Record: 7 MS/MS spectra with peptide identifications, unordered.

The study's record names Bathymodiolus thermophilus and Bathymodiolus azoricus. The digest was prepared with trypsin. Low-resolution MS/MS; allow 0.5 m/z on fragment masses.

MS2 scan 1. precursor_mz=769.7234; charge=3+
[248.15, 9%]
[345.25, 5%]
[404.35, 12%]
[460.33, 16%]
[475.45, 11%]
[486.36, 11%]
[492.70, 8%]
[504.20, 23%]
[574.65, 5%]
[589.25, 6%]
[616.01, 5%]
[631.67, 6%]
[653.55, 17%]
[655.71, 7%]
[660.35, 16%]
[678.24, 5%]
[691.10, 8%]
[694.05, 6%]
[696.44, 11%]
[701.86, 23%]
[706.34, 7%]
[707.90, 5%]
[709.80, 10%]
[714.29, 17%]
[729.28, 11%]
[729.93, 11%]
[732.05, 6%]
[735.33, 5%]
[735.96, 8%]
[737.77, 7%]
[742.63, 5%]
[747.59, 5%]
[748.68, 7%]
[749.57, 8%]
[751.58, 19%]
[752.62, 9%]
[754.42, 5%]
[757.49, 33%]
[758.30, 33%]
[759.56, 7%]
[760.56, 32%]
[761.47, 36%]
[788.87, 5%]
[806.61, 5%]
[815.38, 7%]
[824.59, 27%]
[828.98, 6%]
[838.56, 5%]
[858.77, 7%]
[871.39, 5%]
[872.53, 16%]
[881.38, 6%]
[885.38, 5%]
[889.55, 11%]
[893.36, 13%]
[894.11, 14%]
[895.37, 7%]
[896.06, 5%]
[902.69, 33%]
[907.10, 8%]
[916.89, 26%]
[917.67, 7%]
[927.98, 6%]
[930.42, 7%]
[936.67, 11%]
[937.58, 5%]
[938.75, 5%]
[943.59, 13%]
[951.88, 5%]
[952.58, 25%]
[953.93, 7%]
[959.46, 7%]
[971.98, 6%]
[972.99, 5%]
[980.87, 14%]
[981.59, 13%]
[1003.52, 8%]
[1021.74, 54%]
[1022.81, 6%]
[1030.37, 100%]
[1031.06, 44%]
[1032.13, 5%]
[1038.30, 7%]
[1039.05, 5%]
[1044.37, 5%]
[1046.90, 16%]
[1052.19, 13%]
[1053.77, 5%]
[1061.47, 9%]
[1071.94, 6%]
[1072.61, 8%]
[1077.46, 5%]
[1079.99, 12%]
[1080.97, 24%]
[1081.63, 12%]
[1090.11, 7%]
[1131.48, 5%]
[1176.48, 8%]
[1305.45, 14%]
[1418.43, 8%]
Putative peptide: SVGM[Oxidation]LPLSEM[Oxidation]VEIQTNAAGVTK
Match confidence: near certain
Monoisotopic mass: 2306.1498 Da; Precursor error: -0.6 ppm; Explained intensity: 47%
Matched peaks: y2+ 248.15 | y4+ 404.35 | y5+ 475.45 | y7+ 660.35 | y8+ 761.47 | y9+ 889.55 | y11+ 1131.48 | y12++ 616.01 | y17++ 902.69 | y20++ 1061.47 | b5+ 504.20 | b7+ 714.29 | b9+ 930.42 | b10+ 1077.46 | b11+ 1176.48 | b12+ 1305.45 | b12++ 653.55 | b13++ 709.80 | b15++ 824.59 | b16++ 881.38 | b17++ 916.89 | b18++ 952.58 | b19++ 980.87 | b20++ 1030.37 | b21++ 1080.97 | y9-H2O+ 871.39 | y20-H2O++ 1052.19 | b7-H2O+ 696.44 | b18-H2O++ 943.59 | b20-H2O++ 1021.74 | b16-H2O++ or y9-NH3+ 872.53

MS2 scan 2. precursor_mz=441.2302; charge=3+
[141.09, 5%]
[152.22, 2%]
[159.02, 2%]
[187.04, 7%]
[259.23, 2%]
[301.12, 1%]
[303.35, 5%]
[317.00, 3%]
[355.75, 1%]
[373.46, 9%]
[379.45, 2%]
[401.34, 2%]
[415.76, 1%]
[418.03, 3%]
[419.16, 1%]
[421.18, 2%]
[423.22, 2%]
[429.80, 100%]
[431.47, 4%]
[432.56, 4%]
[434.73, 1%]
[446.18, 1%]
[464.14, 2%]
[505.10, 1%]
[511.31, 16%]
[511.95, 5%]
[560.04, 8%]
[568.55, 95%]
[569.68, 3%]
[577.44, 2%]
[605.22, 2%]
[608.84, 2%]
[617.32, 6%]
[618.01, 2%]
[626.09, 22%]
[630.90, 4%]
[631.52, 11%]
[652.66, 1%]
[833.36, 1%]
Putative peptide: ADNYLLDVDKR
Match confidence: near certain
Monoisotopic mass: 1320.6674 Da; Precursor error: +1.1 ppm; Explained intensity: 76%
Matched peaks: y2+ 303.35 | y4++ 259.23 | y6++ 373.46 | y7++ 429.80 | y8++ 511.31 | y9++ 568.55 | y9+++ 379.45 | y10++ 626.09 | b2+ 187.04 | a2+ 159.02

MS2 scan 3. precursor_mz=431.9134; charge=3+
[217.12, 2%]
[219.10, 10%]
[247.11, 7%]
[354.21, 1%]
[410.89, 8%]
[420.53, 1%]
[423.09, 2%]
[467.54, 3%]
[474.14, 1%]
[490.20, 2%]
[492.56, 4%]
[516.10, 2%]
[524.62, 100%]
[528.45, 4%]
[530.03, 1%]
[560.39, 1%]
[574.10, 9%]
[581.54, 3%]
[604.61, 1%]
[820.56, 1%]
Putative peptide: FVNILM[Oxidation]LDGKK
Match confidence: near certain
Monoisotopic mass: 1292.7162 Da; Precursor error: +1.6 ppm; Explained intensity: 85%
Matched peaks: y5+ 560.39 | y7+ 820.56 | y7++ 410.89 | y8++ 467.54 | y9++ 524.62 | y10++ 574.10 | b2+ 247.11 | a2+ 219.10

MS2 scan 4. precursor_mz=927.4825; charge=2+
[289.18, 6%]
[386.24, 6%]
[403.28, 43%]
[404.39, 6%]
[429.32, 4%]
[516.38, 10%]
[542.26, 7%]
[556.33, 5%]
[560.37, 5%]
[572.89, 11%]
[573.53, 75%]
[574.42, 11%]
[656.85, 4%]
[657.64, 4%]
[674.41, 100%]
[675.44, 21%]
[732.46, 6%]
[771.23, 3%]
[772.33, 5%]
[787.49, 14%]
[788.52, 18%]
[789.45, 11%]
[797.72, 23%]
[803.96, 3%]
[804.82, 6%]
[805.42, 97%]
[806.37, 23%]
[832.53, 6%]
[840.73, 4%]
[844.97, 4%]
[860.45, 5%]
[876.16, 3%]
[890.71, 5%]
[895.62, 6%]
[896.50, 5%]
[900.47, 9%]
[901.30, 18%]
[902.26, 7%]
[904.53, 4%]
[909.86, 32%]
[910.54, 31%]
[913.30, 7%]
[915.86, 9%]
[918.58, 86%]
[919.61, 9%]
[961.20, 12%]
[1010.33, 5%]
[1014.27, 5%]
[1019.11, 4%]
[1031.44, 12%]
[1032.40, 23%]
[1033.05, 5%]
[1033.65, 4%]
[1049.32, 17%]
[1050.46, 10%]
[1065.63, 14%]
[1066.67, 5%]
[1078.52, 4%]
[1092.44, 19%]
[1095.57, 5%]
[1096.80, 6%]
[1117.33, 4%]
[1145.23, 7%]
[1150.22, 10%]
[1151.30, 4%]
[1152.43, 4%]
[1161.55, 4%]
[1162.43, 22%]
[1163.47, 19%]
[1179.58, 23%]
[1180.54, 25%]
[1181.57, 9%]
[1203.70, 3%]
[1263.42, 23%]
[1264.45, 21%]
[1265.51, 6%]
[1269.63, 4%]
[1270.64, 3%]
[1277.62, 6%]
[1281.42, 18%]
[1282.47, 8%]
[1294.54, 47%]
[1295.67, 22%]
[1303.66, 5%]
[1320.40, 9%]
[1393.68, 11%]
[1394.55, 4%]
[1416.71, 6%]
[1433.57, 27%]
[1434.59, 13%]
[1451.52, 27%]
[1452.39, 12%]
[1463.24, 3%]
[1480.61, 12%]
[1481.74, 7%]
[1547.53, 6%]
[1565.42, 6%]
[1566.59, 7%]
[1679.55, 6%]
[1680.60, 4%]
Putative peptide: FLLSVDNFLMTGINNR
Match confidence: near certain
Monoisotopic mass: 1852.9506 Da; Precursor error: -0.1 ppm; Explained intensity: 48%
Matched peaks: y2+ 289.18 | y3+ 403.28 | y4+ 516.38 | y5+ 573.53 | y6+ 674.41 | y7+ 805.42 | y9+ 1065.63 | y10+ 1179.58 | y11+ 1294.54 | y12+ 1393.68 | y13+ 1480.61 | y14++ 797.72 | b5+ 560.37 | b10+ 1180.54 | y3-NH3+ 386.24 | y5-NH3+ 556.33 | y7-H2O+ 787.49 | y8-H2O+ 900.47 | y10-H2O+ 1161.55 | y11-NH3+ 1277.62 | b5-H2O+ 542.26 | b7-NH3+ 772.33 | b9-H2O+ 1031.44 | y7-NH3+ or y14-H2O++ 788.52 | y3+ M+1 404.39 | y5+ M+1 574.42 | y7+ M+1 806.37 | y9+ M+1 1066.67 | b10+ M+1 1181.57 | y11+ M+1 1295.67 | y12+ M+1 1394.55 | y13+ M+1 1481.74

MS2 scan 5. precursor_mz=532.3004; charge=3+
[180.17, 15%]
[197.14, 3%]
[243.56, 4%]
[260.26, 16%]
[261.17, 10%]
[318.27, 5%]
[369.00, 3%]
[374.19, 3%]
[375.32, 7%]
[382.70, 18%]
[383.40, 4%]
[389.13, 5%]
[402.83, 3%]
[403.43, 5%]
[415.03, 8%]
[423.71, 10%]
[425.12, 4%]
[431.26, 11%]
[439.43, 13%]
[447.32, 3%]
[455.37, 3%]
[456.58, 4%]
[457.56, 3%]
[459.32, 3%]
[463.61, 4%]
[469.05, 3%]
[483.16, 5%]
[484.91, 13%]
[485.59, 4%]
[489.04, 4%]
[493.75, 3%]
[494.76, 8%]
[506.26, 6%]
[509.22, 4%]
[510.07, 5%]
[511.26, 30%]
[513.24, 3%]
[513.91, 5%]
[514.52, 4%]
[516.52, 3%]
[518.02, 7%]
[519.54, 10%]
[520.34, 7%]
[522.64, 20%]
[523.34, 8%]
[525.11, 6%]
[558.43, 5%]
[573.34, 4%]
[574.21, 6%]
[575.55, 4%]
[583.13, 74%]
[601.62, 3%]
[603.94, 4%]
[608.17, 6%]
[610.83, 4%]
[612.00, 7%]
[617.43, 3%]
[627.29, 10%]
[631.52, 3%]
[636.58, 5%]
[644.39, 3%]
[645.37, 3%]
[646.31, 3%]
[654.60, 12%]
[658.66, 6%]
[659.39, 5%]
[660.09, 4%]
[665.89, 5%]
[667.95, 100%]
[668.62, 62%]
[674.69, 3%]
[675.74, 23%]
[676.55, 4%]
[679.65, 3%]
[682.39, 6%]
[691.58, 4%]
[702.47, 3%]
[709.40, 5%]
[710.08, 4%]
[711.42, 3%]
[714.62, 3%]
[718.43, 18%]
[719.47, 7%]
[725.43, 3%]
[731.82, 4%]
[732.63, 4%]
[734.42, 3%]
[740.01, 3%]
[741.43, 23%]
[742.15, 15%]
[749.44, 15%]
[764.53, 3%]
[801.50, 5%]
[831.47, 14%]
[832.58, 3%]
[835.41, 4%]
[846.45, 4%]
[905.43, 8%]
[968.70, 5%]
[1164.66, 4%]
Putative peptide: IM[Oxidation]GIPVHISIEEIK
Match confidence: near certain
Monoisotopic mass: 1593.8800 Da; Precursor error: -0.4 ppm; Explained intensity: 49%
Matched peaks: y2+ 260.26 | y6+ 718.43 | y7+ 831.47 | y8++ 484.91 | y10+ 1164.66 | y10++ 583.13 | y12++ 667.95 | y13++ 741.43 | b3+ 318.27 | b4+ 431.26 | b6+ 627.29 | b7+ 764.53 | b7++ 382.70 | b8++ 439.43 | b12++ 668.62 | b5-NH3+ 511.26 | y6+ M+1 719.47 | y7+ M+1 832.58

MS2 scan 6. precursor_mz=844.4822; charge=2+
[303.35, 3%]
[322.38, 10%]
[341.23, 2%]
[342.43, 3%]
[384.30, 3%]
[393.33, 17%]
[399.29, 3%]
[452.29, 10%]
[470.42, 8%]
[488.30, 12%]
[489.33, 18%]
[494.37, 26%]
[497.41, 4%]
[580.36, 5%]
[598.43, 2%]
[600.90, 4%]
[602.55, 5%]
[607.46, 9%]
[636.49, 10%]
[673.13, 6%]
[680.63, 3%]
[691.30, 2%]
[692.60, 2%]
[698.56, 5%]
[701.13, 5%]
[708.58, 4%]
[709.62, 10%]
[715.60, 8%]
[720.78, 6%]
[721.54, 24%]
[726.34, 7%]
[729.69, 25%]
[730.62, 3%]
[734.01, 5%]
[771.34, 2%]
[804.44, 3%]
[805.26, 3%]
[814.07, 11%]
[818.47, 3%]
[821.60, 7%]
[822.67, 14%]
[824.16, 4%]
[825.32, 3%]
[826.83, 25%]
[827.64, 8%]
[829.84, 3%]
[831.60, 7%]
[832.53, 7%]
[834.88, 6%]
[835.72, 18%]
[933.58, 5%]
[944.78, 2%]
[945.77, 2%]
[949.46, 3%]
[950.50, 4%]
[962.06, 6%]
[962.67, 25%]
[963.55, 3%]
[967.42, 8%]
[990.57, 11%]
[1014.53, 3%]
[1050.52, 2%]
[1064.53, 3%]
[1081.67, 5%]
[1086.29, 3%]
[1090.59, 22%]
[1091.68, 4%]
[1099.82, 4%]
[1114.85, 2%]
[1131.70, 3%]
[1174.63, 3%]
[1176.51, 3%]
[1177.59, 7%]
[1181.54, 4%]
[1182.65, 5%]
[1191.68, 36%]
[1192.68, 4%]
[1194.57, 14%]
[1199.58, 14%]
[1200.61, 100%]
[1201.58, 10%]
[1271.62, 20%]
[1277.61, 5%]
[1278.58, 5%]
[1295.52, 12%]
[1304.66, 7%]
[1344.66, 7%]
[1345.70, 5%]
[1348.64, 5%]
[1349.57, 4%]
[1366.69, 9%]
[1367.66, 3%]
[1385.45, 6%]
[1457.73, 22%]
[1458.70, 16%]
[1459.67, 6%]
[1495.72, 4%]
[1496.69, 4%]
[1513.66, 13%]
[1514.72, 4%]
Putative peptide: VGINLTQLQNLTAFR
Match confidence: near certain
Monoisotopic mass: 1686.9417 Da; Precursor error: +4.8 ppm; Explained intensity: 36%
Matched peaks: y2+ 322.38 | y3+ 393.33 | y4+ 494.37 | y5+ 607.46 | y6+ 721.54 | y8+ 962.67 | y9+ 1090.59 | y10+ 1191.68 | y11+ 1304.66 | b4+ 384.30 | b5+ 497.41 | b6+ 598.43 | b7+ 726.34 | b9+ 967.42 | b10+ 1081.67 | b11+ 1194.57 | b13+ 1366.69 | y7-H2O+ 831.60 | y7-NH3+ 832.53 | y10-NH3+ 1174.63 | b6-H2O+ 580.36 | b7-H2O+ 708.58 | b8-H2O+ 821.60 | b8-NH3+ 822.67 | b9-NH3+ 950.50 | precursor-H2O++ 835.72 | y8+ M+1 963.55 | y9+ M+1 1091.68 | y10+ M+1 1192.68 | b13+ M+1 1367.66

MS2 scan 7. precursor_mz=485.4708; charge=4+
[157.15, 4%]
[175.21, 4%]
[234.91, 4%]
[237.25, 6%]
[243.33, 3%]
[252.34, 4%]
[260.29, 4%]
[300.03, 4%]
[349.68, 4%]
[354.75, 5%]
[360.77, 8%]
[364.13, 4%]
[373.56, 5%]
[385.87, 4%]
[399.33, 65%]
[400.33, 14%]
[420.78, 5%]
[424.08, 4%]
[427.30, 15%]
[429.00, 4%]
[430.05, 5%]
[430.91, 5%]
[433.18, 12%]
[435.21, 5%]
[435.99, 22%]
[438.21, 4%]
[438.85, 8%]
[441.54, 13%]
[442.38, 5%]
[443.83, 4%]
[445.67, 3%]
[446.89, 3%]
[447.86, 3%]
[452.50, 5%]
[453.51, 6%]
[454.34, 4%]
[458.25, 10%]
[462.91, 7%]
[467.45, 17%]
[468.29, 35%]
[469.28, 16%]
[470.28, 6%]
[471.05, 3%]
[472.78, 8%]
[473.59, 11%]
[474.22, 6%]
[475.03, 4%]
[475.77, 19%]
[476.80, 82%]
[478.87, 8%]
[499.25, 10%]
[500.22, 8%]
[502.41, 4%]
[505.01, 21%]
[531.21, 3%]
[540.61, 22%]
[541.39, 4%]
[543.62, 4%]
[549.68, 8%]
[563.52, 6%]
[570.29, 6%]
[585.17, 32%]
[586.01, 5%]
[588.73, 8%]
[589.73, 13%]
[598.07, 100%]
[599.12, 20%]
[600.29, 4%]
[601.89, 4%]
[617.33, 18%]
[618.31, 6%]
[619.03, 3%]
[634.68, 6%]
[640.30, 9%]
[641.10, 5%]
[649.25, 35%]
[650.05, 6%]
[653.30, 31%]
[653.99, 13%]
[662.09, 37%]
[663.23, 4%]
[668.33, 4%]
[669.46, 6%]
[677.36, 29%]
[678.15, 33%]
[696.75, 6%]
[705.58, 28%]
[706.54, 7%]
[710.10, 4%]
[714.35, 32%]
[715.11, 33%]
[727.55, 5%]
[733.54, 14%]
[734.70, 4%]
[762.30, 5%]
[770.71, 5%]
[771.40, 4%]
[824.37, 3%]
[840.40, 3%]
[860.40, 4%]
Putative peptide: HNFSMQDATHGNSISHR
Match confidence: near certain
Monoisotopic mass: 1937.8551 Da; Precursor error: -0.5 ppm; Explained intensity: 41%
Matched peaks: y1+ 175.21 | y9++ 505.01 | y10++ 540.61 | y10+++ 360.77 | y11++ 598.07 | y12++ 662.09 | b5+ 617.33 | b7+ 860.40 | b10++ 585.17 | b13++ 714.35 | b13+++ 476.80 | b4-H2O+ 468.29 | b13-H2O++ 705.58 | y3+ or b3+ 399.33 | b5+ M+1 618.31